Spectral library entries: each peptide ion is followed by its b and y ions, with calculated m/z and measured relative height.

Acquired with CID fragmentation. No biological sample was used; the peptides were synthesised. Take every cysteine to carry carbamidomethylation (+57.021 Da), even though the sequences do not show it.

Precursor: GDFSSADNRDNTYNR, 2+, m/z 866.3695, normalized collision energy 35
* [452.225,0.01] y3
* [526.747,0.40] y8++
* [553.273,0.01] y4
* [584.260,0.02] y9++
* [663.295,0.01] y11++
* [667.316,0.17] y5
* [680.252,0.01] b7
* [706.811,0.02] y12++
* [780.345,1.00] y13++
* [782.343,0.05] y6
* [950.396,0.01] b9
* [1052.487,0.02] y8
* [1065.423,0.14] b10
* [1179.466,0.01] b11
* [1280.514,0.01] b12
* [1557.620,0.02] b14

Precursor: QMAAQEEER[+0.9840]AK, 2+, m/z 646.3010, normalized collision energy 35
* [218.150,0.15] y2
* [260.106,0.12] b2
* [331.143,0.13] b3
* [375.235,0.21] y3
* [402.181,0.15] b4
* [445.714,0.15] y7++
* [481.233,0.27] y8++
* [504.278,0.30] y4
* [516.751,0.26] y9++
* [530.239,0.08] b5
* [537.730,0.01] b9++
* [573.248,0.03] b10++
* [582.272,0.08] y10++
* [633.320,0.53] y5
* [659.282,0.04] b6
* [762.363,1.00] y6
* [788.324,0.06] b7
* [890.421,0.58] y7
* [917.367,0.02] b8
* [961.458,0.30] y8
* [1032.496,0.49] y9
* [1074.452,0.04] b9
* [1145.489,0.13] b10
* [1163.536,0.02] y10

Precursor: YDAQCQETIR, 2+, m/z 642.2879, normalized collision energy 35
* [279.098,0.24] b2
* [288.203,0.11] y2
* [350.135,0.14] b3
* [389.251,0.32] y3
* [403.695,0.03] y6++
* [467.724,0.14] y7++
* [478.193,0.18] b4
* [503.243,0.41] y8++
* [518.293,0.30] y4
* [560.756,0.06] y9++
* [646.352,0.03] y5
* [766.282,0.08] b6
* [806.383,1.00] y6
* [895.325,0.13] b7
* [934.441,0.30] y7
* [996.373,0.04] b8
* [1005.478,0.26] y8
* [1109.457,0.14] b9
* [1120.505,0.06] y9

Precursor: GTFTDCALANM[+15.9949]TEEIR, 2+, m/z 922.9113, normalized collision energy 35
* [288.203,0.08] y2
* [407.193,0.02] b4
* [417.246,0.13] y3
* [522.219,0.04] b5
* [546.288,0.12] y4
* [546.771,0.01] y9++
* [647.336,0.19] y5
* [662.305,0.02] y11++
* [682.250,0.04] b6
* [719.819,0.03] y12++
* [753.287,0.12] b7
* [770.343,0.09] y13++
* [794.371,0.19] y6
* [843.877,0.14] y14++
* [866.371,0.28] b8
* [894.401,0.01] y15++
* [908.414,0.79] y7
* [937.408,0.10] b9
* [979.451,1.00] y8
* [1051.451,0.05] b10
* [1092.535,0.43] y9
* [1163.573,0.19] y10
* [1198.487,0.08] b11
* [1299.534,0.04] b12
* [1323.603,0.21] y11
* [1428.577,0.09] b13
* [1438.630,0.10] y12
* [1539.678,0.04] y13
* [1557.620,0.06] b14
* [1670.704,0.15] b15

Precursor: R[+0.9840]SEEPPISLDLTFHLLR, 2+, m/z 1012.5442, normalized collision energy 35
* [374.167,0.02] b3
* [503.210,0.05] b4
* [538.346,0.05] y4
* [685.414,0.08] y5
* [761.443,1.00] y13++
* [786.462,0.06] y6
* [810.399,0.03] b7
* [825.964,0.03] y14++
* [868.946,0.01] b15++
* [890.486,0.04] y15++
* [899.546,0.16] y7
* [925.488,0.05] b16++
* [934.002,0.98] y16++
* [1014.573,0.01] y8
* [1127.657,0.09] y9
* [1214.689,0.20] y10
* [1238.626,0.02] b11
* [1339.674,0.01] b12
* [1424.826,0.10] y12
* [1521.879,0.33] y13
* [1623.801,0.02] b14
* [1779.964,0.02] y15
* [1866.996,0.01] y16

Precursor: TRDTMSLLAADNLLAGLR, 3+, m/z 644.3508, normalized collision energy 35
* [258.156,0.01] b2
* [288.203,0.07] y2
* [345.224,0.67] y3
* [346.655,0.05] b6++
* [403.197,0.03] b7++
* [416.262,0.71] y4
* [436.253,0.02] y8++
* [459.739,0.10] b8++
* [471.772,0.04] y9++
* [474.231,0.02] b4
* [495.258,0.25] b9++
* [507.291,0.07] y10++
* [529.346,0.51] y5
* [530.776,0.19] b10++
* [563.833,0.04] y11++
* [588.290,0.08] b11++
* [605.271,0.01] b5
* [692.303,0.19] b6
* [701.853,0.54] b13++
* [756.473,0.11] y7
* [758.395,0.61] b14++
* [779.935,0.05] y15++
* [793.914,0.82] b15++
* [805.387,0.13] b7
* [822.425,0.17] b16++
* [871.500,0.37] y8
* [878.967,1.00] b17++
* [918.471,0.11] b8
* [942.537,0.28] y9
* [989.508,0.06] b9
* [1013.574,0.11] y10
* [1060.546,0.02] b10
* [1126.658,0.01] y11
* [1175.573,0.01] b11

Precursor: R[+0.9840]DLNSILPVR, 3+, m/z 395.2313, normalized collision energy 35
* [175.119,0.01] y1
* [186.124,0.11] y3++
* [193.605,0.02] b3++
* [242.666,0.23] y4++
* [250.627,0.02] b4++
* [274.187,0.02] y2
* [294.143,0.03] b5++
* [299.208,0.07] y5++
* [342.724,0.04] y6++
* [350.685,0.38] b6++
* [371.240,1.00] y3
* [386.203,0.48] b3
* [407.227,0.67] b7++
* [455.753,0.01] b8++
* [484.324,0.45] y4
* [500.246,0.06] b4
* [513.801,0.01] y9++
* [587.278,0.14] b5
* [700.362,0.40] b6
* [813.446,0.03] b7

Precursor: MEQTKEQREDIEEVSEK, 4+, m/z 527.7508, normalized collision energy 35
* [231.632,0.01] y4++
* [261.090,0.07] b2
* [276.155,0.01] y2
* [363.187,0.15] y3
* [389.149,0.02] b3
* [425.859,0.18] b10+++
* [454.556,0.02] y11+++
* [462.256,0.16] y4
* [463.554,0.06] b11+++
* [490.197,0.03] b4
* [497.570,0.10] y12+++
* [506.568,0.25] b12+++
* [516.251,0.44] b8++
* [540.269,0.02] y13+++
* [549.582,0.10] b13+++
* [573.951,0.08] y14+++
* [582.605,0.01] b14+++
* [591.298,0.21] y5
* [611.616,0.49] b15+++
* [617.302,0.42] y10++
* [618.292,0.02] b5
* [638.285,0.06] b10++
* [654.630,0.32] b16+++
* [659.652,1.00] y16+++
* [681.331,0.03] y11++
* [694.827,0.18] b11++
* [720.341,0.07] y6
* [745.852,0.04] y12++
* [747.334,0.01] b6
* [759.349,0.16] b12++
* [823.870,0.20] b13++
* [833.425,0.03] y7
* [873.404,0.01] b14++